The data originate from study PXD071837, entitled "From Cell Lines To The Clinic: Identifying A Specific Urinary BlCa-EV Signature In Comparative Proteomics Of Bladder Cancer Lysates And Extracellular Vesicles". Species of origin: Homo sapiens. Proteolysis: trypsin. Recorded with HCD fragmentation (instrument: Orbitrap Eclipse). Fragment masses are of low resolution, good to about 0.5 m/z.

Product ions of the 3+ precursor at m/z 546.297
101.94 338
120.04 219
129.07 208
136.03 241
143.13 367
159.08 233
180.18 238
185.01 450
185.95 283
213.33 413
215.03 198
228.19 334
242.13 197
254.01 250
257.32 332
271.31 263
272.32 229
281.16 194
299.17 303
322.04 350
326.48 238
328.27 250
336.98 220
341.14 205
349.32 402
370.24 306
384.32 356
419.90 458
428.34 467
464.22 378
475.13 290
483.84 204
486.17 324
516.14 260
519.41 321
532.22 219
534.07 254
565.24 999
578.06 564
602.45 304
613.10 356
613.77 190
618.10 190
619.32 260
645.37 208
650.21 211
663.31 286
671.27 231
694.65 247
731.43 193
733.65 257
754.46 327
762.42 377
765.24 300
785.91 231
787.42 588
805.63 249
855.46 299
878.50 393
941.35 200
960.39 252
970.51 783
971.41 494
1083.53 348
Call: LGGAIAAIN[Deamidated]SIQHNTR
Confidence: almost certain
Runners-up: -
Elemental formula: C69H117N23O23 | Calculated mass: 1635.8693 Da | Explained intensity: 28% | Backbone bonds with an ion: 9 of 15 | Species: Homo sapiens | Precursor neutral mass: 1635.869 Da
Fragment matches:
- 143.13: a2
- 228.19: b3
- 271.31: a4
- 281.16: b4-H2O
- 299.17: b4
- 328.27: y5 2+
- 428.34: y7 2+
- 486.17: y8 2+
- 578.06: y10 2+
- 613.77: y11 2+
- 762.42: y15 2+
- 855.46: y7
- 970.51: y8
- 971.41: y8 M+1
- 1083.53: y9